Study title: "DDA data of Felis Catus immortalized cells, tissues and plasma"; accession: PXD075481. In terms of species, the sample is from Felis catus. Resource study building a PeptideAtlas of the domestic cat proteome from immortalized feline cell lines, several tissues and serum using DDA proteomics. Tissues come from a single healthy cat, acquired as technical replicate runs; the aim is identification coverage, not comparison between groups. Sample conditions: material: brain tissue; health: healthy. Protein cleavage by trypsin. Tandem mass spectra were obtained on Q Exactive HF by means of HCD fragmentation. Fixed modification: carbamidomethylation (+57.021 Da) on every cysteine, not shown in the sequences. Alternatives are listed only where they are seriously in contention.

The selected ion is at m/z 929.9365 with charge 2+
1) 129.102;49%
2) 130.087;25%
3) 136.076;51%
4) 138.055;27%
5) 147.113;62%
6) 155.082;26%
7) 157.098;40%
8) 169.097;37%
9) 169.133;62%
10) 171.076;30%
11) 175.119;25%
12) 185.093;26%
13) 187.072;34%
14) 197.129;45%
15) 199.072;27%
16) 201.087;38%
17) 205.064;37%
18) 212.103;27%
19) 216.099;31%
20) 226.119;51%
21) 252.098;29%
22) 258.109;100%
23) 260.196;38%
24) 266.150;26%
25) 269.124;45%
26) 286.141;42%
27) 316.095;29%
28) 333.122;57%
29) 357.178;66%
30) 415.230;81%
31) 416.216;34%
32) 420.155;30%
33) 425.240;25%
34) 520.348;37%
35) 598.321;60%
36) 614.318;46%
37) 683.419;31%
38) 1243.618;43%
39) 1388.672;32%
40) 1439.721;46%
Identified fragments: 147.113 is y1+; 260.196 is y2+; 520.348 is y4+; 683.419 is y5+; 1243.618 is y10+; 1439.721 is y12+; 205.064 is b2+; 333.122 is b3+; 420.155 is b4+; 129.102 is y1-H2O+; 130.087 is y1-NH3+; 269.124 is b3-CH4SO+; 316.095 is b3-NH3+; 136.076 is imm. Y
Sequence: M[Oxidation]GQSPVGDDCLYFLLK
ID confidence: 0.99
Other contenders: nothing close
Modified residues: oxidation on M1
Matched intensity: 35%
Backbone bonds with an ion: 8 of 15
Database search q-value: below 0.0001
Taxon: Felis catus